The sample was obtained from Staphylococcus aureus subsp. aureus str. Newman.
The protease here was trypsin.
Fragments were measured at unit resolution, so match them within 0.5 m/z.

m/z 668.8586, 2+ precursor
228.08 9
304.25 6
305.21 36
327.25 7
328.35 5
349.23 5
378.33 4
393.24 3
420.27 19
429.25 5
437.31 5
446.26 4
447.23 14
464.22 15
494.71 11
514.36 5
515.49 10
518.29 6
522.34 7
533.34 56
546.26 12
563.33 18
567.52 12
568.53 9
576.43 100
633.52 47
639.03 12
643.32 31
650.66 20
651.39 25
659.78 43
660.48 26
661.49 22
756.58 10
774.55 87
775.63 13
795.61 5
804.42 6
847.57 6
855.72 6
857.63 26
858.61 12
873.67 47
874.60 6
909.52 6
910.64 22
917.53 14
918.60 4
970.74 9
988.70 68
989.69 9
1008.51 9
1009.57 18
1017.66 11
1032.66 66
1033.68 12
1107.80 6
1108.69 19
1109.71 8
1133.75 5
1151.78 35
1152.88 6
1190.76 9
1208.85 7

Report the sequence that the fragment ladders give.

The neutral mass is 1335.703 Da for the 2+ precursor at m/z 668.8586.

y ions, from the C-terminus, starting at water plus a proton (19.018):
y 305.21: +286.19 = an open gap
y 420.27: +115.06 = D
y 533.34: +113.07 = L/I
y 661.49: +128.15 = K/Q
y 774.55: +113.06 = L/I
y 873.67: +99.12 = V
y 988.70: +115.03 = D
y 1151.78: +163.08 = Y
Difference between MH+ and the last y ion: 184.93 = a gap that could be A + N, or G + K/Q

b ladder, read from the N-terminal end, beginning with a proton (1.007):
b 349.23: +348.22 = an open gap
b 464.22: +114.99 = D
b 563.33: +99.11 = V
b 804.42: +241.09 = a gap that could be K/Q + L/I
b 917.53: +113.11 = L/I
b 1032.66: +115.13 = D
b 1190.76: +158.10 = a gap that could be A + S, or G + T
Step from the final b ion to the whole peptide (MH+ - H2O): 127.94 = K/Q

These singly charged ions give only part of the sequence: [184.93]YDVL(K/Q)LD[158.10](K/Q). Mass does not tell L from I, so L stands for either.

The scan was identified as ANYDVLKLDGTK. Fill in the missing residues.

The gap of 184.93 is AN, calculated 185.080.
The gap of 158.10 is GT, calculated 158.069.
The whole peptide comes to 1335.703 Da, against 1335.703 measured.

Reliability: 99%
Assignments:
mz,ion
305.21,y3
420.27,y4
533.34,y5
661.49,y6
774.55,y7
873.67,y8
437.31,y8++
988.70,y9
1151.78,y10
576.43,y10++
633.52,y11++
349.23,b3
464.22,b4
563.33,b5
804.42,b7
917.53,b8
1032.66,b9
1190.76,b11
756.58,y7-H2O
855.72,y8-H2O
1133.75,y10-H2O
567.52,y10-H2O++
446.26,b4-H2O
447.23,b4-NH3
546.26,b5-NH3
659.78,parent-H2O++
775.63,y7 isotope
874.60,y8 isotope
918.60,b8 isotope
989.69,y9 isotope
1033.68,b9 isotope
1152.88,y10 isotope